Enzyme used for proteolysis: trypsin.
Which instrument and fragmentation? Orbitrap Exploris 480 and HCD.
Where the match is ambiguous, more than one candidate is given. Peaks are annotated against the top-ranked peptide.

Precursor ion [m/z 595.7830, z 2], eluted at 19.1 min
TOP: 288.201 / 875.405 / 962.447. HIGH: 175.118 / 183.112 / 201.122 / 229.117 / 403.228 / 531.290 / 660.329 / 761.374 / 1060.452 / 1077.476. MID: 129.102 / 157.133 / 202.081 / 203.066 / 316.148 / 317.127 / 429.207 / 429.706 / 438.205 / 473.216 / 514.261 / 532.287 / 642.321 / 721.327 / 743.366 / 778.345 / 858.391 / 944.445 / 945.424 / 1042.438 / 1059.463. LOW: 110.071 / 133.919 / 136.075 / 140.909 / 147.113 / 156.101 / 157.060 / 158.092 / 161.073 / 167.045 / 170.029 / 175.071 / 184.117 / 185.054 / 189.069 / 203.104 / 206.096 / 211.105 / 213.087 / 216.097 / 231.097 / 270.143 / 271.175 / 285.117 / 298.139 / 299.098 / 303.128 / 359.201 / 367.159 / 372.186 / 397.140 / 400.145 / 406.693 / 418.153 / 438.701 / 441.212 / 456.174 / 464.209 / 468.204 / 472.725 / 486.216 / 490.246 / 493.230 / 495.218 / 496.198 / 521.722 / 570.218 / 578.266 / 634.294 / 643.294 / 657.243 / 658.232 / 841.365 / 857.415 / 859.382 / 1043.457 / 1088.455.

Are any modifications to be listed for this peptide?
No modification to report.

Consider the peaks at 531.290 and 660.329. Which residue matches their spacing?
The separation is 129.039, consistent with glutamate (E) at residue mass 129.043.

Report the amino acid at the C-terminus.
Arginine, R.

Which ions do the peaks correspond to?
175.118  y1 +R
288.201  y2 +I
403.228  y3 +D
531.290  y4 +Q
660.329  y5 +E
761.374  y6 +T
962.447  y8 +SN
1077.476  y9 +D
229.117  b2 +LD
316.148  b3 +S
158.092  y1-NH3
271.175  y2-NH3
514.261  y4-NH3
642.321  y5-H2O
643.294  y5-NH3
743.366  y6-H2O
372.186  y6-H2O(2+)
857.415  y7-H2O
858.391  y7-NH3
429.207  y7-H2O(2+)
944.445  y8-H2O
945.424  y8-NH3
472.725  y8-H2O(2+)
473.216  y8-NH3(2+)
1059.463  y9-H2O
1060.452  y9-NH3
211.105  b2-H2O
298.139  b3-H2O
201.122  a2
175.071  internal DS-CO
185.054  internal DS-H2O
202.081  internal SN
203.066  internal DS
213.087  internal TE-H2O
216.097  internal NT
231.097  internal TE
285.117  internal SNT-H2O
303.128  internal SNT
418.153  internal DSNT
486.216  internal EQDI

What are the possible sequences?
LDSNTEQDIR - 99%

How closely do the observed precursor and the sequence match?
The calculated m/z equals 595.7860; accordingly, the error equals -5.1 ppm.

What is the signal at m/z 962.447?
The peak at m/z 962.447 belongs to y8, i.e. the last 8 residues (SNTEQDIR), charge 1+.

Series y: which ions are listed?
y1, y2, y3, y4, y5, y6, y8 and y9.